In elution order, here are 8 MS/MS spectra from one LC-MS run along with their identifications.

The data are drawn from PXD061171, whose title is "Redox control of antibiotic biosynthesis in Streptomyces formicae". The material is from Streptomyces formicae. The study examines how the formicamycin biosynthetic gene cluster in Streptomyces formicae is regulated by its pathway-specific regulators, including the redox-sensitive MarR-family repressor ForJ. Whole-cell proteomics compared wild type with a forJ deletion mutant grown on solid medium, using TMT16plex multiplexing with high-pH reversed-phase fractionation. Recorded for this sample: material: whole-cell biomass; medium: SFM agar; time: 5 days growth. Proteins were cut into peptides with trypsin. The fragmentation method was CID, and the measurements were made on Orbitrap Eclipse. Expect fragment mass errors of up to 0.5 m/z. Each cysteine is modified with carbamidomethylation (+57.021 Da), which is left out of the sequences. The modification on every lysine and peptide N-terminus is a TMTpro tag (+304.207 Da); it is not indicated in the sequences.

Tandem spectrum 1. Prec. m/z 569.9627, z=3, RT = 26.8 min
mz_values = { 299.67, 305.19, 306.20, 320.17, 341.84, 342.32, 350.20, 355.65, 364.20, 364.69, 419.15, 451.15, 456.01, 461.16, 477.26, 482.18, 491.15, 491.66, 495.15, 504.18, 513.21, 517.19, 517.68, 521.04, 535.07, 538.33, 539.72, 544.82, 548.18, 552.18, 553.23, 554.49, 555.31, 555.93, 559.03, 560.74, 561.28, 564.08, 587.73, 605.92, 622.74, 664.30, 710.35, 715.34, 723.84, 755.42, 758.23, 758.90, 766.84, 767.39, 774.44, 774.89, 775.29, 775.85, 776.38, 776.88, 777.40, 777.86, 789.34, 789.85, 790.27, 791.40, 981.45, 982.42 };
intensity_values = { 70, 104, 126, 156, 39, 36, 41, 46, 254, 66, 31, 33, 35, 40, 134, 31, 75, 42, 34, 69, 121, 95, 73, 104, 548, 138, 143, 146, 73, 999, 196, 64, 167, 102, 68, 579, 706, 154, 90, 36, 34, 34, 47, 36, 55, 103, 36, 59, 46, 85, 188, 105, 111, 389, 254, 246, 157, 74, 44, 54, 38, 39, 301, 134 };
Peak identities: {"y5": 521.04, "y7": 755.42, "y9": 981.45, "y9(2+)": 491.15, "y10(2+)": 555.93, "b3(2+)": 364.20, "b6(2+)": 513.21, "b10(2+)": 723.84, "b11(2+)": 767.39, "b3-17": 710.35, "b5(2+) or b10-18(3+)": 477.26, "prec-18(3+)": 564.08, "y9 13C": 982.42}
Possible peptides:
1) RHEPEAYGTTSR | 99%
Elemental formula: C66[13C]7H115N21[15N]2O24
Bonds covered: 7 of 11
Organism: Streptomyces formicae
Neutral mass: 1706.866 Da

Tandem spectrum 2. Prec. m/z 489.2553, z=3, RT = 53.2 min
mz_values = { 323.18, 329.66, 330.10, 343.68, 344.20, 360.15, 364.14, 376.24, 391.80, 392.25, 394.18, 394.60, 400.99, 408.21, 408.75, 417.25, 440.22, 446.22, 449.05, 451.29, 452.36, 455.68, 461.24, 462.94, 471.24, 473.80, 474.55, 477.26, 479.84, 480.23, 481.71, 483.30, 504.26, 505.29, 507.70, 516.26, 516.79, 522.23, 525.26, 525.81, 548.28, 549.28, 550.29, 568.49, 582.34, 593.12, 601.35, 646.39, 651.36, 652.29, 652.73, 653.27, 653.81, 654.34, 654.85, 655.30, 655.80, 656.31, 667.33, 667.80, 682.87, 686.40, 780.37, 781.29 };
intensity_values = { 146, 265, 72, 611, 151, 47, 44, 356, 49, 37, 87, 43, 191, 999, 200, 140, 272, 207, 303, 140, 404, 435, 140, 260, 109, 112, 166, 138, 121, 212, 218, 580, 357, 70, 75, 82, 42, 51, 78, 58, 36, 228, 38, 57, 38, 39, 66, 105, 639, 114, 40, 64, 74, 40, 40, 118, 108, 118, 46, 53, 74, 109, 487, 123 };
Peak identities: {"y3": 360.15, "y4": 417.25, "y5": 504.26, "y6": 651.36, "y7": 780.37, "b1": 452.36, "b2": 549.28, "b3": 686.40, "b3(2+)": 343.68, "b4(2+)": 408.21, "b5(2+)": 481.71, "b6(2+)": 525.26, "b8(2+)": 582.34, "b9(2+)": 646.39, "b6-18(2+)": 516.26, "prec-18(3+)": 483.30, "y5 13C": 505.29, "b2 13C": 550.29, "y6 13C": 652.29, "y7 13C": 781.29}
Possible peptides:
1) FPHEFSGGQR | 99%
Elemental formula: C60[13C]7H97N17[15N]2O18
Bonds covered: 9 of 9
Organism: Streptomyces formicae
Neutral mass: 1464.744 Da

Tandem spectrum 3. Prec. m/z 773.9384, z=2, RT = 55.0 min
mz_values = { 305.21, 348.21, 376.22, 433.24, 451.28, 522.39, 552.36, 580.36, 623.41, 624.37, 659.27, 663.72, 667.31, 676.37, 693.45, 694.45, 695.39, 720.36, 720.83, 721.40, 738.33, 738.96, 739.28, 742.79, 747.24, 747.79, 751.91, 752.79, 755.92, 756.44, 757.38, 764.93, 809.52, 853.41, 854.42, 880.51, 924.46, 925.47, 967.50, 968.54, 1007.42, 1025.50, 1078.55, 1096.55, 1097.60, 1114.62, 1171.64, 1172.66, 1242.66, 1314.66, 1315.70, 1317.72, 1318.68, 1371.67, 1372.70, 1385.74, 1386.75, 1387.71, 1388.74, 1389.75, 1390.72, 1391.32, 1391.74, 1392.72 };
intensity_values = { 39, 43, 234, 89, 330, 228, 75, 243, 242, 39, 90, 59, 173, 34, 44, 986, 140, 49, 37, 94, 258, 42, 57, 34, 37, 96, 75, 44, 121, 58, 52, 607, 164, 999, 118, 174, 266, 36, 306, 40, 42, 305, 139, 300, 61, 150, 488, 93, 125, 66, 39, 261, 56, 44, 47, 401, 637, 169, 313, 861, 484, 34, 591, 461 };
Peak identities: {"y1": 451.28, "y2": 522.39, "y3": 623.41, "y4": 694.45, "y5": 809.52, "y6": 880.51, "y7": 967.50, "y8": 1114.62, "y9": 1171.64, "b1": 376.22, "b2": 433.24, "b3": 580.36, "b4": 667.31, "b5": 738.33, "b6": 853.41, "b7": 924.46, "b8": 1025.50, "b9": 1096.55, "y4-18": 676.37, "b5-18": 720.36, "b5-17": 721.40, "b8-18": 1007.42, "b9-18": 1078.55, "a1": 348.21, "a3": 552.36, "prec-18(2+)": 764.93, "y3 13C": 624.37, "y4 13C": 695.39, "b6 13C": 854.42, "b7 13C": 925.47, "y7 13C": 968.54, "y9 13C": 1172.66}
Possible peptides:
1) AGFSADATAK | 99%
Elemental formula: C56[13C]14H113N13[15N]4O21
Bonds covered: 9 of 9
Organism: Streptomyces formicae
Neutral mass: 1545.862 Da

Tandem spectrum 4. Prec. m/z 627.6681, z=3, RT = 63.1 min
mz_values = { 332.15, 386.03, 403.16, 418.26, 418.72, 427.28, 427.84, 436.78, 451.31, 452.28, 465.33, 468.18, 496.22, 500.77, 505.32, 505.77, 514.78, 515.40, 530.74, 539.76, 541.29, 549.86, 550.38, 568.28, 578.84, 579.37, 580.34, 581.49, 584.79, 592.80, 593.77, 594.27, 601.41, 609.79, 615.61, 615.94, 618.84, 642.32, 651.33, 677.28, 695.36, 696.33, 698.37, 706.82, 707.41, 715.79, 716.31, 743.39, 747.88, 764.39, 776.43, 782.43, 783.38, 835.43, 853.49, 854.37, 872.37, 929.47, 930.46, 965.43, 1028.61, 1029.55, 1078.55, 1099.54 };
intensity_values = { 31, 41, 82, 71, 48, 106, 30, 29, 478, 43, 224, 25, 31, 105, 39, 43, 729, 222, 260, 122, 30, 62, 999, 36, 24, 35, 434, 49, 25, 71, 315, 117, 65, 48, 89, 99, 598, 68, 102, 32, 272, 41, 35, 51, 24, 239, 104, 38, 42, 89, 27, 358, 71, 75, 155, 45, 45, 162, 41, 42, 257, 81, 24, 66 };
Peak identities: {"y1": 451.31, "y2": 580.34, "y3": 695.36, "y4": 782.43, "y5": 853.49, "y5(2+)": 427.28, "y7(2+)": 505.32, "b3": 743.39, "b4": 872.37, "b5": 929.47, "b5(2+)": 465.33, "b6": 1028.61, "b6(2+)": 514.78, "b7": 1099.54, "b7(2+)": 550.38, "b8(2+)": 593.77, "b9(2+)": 651.33, "b10(2+)": 715.79, "y4-18": 764.39, "y5-18": 835.43, "b7-18(2+)": 541.29, "b9-18(2+)": 642.32, "y1 13C": 452.28, "y2 13C": 581.49, "y3 13C": 696.33, "y4 13C": 783.38, "b5 13C": 930.46, "b6 13C": 1029.55}
Possible peptides:
1) YFQEGVASDEK | 99%
Elemental formula: C72[13C]14H131N15[15N]4O27
Bonds covered: 8 of 10
Organism: Streptomyces formicae
Neutral mass: 1879.982 Da

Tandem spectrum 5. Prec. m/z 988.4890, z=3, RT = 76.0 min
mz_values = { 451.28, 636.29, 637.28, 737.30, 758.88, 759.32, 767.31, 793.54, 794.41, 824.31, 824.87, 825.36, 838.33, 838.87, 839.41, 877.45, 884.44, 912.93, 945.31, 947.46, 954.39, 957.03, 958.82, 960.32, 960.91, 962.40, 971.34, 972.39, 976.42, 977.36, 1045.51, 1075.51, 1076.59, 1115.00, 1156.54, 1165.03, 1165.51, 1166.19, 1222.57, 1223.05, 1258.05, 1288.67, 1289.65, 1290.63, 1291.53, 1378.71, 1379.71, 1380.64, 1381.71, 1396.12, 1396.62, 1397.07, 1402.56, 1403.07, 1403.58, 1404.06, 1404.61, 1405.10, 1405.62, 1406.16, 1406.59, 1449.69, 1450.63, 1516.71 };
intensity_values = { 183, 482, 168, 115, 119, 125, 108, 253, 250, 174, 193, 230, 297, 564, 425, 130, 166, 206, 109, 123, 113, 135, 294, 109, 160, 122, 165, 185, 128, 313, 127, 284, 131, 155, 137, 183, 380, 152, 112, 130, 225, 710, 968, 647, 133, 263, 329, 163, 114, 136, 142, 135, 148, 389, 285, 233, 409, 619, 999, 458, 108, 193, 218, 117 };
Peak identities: {"y1": 451.28, "y4": 737.30, "y5": 884.44, "y8": 1288.67, "y10(2+)": 793.54, "y18(2+)": 1222.57, "b5": 877.45, "b6": 976.42, "b7": 1075.51, "b10": 1378.71, "b11(2+)": 758.88, "b12(2+)": 838.87, "b14(2+)": 960.91, "b3 or y3": 636.29, "y17(2+) or b17(2+)": 1165.03, "b7 13C": 1076.59}
Possible peptides:
1) TDDLQVVSTDHCPFCFTGQK | 99%
Elemental formula: C116[13C]14H201N29[15N]4O41S2
Bonds covered: 11 of 19
Organism: Streptomyces formicae
Neutral mass: 2962.445 Da

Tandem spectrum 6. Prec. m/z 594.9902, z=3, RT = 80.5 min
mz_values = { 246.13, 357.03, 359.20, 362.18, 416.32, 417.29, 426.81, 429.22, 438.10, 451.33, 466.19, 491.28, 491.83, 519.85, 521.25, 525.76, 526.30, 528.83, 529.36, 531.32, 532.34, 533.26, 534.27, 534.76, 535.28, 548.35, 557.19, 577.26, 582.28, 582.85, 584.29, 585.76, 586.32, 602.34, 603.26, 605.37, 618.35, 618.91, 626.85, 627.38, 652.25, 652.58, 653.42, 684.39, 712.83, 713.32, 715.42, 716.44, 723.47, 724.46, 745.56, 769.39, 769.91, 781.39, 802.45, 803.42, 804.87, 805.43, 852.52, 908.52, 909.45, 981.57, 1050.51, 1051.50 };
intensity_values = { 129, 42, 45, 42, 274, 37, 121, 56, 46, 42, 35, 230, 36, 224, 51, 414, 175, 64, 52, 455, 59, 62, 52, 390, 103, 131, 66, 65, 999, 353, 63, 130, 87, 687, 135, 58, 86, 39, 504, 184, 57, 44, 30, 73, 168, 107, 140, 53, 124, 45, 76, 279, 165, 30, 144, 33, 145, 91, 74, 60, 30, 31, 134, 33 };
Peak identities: {"y2": 246.13, "y3": 359.20, "y4": 416.32, "y5": 531.32, "y6": 602.34, "y7": 715.42, "y8": 802.45, "y9(2+)": 466.19, "b4": 723.47, "b5": 852.52, "b5(2+)": 426.81, "b6": 981.57, "b6(2+)": 491.28, "b7(2+)": 534.76, "b9(2+)": 626.85, "b10(2+)": 684.39, "b11(2+)": 712.83, "b12(2+)": 769.39, "b13(2+)": 804.87, "y6-18": 584.29, "b7-18(2+)": 525.76, "b8-18(2+)": 582.28, "y4 13C": 417.29, "y5 13C": 532.34, "y6 13C": 603.26, "y7 13C": 716.44, "b4 13C": 724.46, "y8 13C": 803.42}
Possible peptides:
1) YALAEESLADGLAR | 99%
Elemental formula: C72[13C]7H128N18[15N]2O26
Bonds covered: 10 of 13
Neutral mass: 1781.949 Da

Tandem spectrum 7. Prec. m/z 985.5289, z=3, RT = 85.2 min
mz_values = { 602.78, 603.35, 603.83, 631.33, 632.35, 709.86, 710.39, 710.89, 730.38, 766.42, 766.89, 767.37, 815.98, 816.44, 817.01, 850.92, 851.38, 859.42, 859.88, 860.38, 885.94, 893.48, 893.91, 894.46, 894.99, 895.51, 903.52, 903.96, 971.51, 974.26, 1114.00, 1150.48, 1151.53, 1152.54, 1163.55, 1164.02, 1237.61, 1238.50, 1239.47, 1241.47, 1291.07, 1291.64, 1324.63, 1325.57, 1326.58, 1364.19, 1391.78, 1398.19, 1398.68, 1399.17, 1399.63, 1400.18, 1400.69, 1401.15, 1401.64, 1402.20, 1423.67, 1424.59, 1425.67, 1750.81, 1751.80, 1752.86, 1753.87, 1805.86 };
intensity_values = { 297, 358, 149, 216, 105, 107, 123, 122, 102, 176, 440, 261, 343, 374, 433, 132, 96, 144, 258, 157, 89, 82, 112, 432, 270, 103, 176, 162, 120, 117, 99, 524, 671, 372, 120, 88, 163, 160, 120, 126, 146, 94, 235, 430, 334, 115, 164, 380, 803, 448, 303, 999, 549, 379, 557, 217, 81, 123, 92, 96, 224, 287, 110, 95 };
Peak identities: {"y7": 631.33, "y8": 730.38, "y9": 893.48, "y11": 1150.48, "y12": 1237.61, "y13": 1324.63, "y14": 1423.67, "y17": 1750.81, "b8(2+)": 602.78, "b10(2+)": 709.86, "b11(2+)": 766.89, "b12(2+)": 816.44, "b13(2+)": 859.88, "b21(2+)": 1291.07, "b10-18": 1400.69, "y7 13C": 632.35, "y12 13C": 1238.50}
Possible peptides:
1) ALFARPEDTLLVSSPCYVGVTGAAR | 90%
Elemental formula: C125[13C]7H213N33[15N]2O39S
Bonds covered: 10 of 24
Organism: Streptomyces formicae
Neutral mass: 2953.565 Da

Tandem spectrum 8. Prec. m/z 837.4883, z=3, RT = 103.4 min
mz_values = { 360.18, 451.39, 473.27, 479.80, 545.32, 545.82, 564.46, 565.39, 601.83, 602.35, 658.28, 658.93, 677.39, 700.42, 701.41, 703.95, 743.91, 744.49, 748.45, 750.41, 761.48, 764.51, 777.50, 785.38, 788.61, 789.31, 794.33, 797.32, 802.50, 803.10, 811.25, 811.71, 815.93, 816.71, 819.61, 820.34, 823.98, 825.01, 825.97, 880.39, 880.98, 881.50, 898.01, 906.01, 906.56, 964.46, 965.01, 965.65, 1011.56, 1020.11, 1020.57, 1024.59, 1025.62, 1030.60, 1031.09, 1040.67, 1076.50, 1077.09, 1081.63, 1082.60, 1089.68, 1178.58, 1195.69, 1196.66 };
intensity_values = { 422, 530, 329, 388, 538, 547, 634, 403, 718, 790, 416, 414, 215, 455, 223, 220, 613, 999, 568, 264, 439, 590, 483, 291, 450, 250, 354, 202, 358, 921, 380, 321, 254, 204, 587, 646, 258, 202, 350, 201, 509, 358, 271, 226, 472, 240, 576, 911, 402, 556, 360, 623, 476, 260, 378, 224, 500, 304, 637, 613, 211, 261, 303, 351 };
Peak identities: {"y3": 360.18, "y4": 473.27, "y6": 700.42, "y9": 1024.59, "y10": 1081.63, "y11": 1195.69, "b4": 677.39, "b5": 748.45, "b8": 1089.68, "b10(2+)": 658.28, "b12(2+)": 743.91, "b15(2+)": 906.01, "b18(2+)": 1076.50, "y11-17": 1178.58, "y6 13C": 701.41, "y9 13C": 1025.62}
Possible peptides:
1) SLATAPIMILNGPNLNLLGQR | 90%
Elemental formula: C105[13C]7H193N29[15N]2O31S
Bonds covered: 9 of 20
Organism: Streptomyces formicae
Neutral mass: 2509.443 Da